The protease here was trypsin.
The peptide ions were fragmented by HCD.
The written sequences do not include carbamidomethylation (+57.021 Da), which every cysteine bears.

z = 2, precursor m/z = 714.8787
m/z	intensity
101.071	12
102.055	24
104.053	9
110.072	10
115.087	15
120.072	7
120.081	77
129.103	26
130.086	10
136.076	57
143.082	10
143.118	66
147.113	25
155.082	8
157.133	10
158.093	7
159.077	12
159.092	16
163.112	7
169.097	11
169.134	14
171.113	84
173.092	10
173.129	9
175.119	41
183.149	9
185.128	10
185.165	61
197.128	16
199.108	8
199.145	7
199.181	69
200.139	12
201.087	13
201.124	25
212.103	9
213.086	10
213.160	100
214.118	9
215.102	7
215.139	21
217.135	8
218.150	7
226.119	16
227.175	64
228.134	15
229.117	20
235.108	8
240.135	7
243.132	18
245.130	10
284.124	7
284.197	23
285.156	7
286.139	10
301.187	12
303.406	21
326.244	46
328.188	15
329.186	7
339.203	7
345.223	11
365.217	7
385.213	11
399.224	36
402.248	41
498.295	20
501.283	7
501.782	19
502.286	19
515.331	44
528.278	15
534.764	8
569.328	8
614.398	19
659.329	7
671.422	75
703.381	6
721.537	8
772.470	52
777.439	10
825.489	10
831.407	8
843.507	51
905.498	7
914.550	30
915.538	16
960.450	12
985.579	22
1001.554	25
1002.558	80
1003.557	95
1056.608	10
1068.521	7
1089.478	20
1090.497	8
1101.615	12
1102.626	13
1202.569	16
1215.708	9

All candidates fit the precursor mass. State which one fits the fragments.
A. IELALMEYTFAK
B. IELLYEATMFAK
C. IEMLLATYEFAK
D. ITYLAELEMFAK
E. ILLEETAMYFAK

Candidate E: ILLEETAMYFAK.

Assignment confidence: 0.99
Peak identities: 120.081 -> imm F, 199.181 -> a2, 227.175 -> b2, 136.076 -> imm Y, 129.103 -> y1-H2O, 201.124 -> y2-NH3, 147.113 -> y1, 102.055 -> imm E, 1089.478 -> y9, 1202.569 -> y10, 528.278 -> y4, 960.450 -> y8, 200.139 -> y2-H2O, 130.086 -> y1-NH3, 104.053 -> imm M, 831.407 -> y7, 659.329 -> y5, 218.150 -> y2, 365.217 -> y3
Probable second peptide in the scan: AVLDVAETGTEAAAATGVIGGIR, 3+, precursor 714.72. Ions: 171.113 -> b2, 175.119 -> y1, 284.197 -> b3, 345.223 -> y3, 399.224 -> b4, 402.248 -> y4, 498.295 -> b5, 515.331 -> y5, 569.328 -> b6, 614.398 -> y6, 671.422 -> y7, 772.470 -> y8, 843.507 -> y9, 985.579 -> y11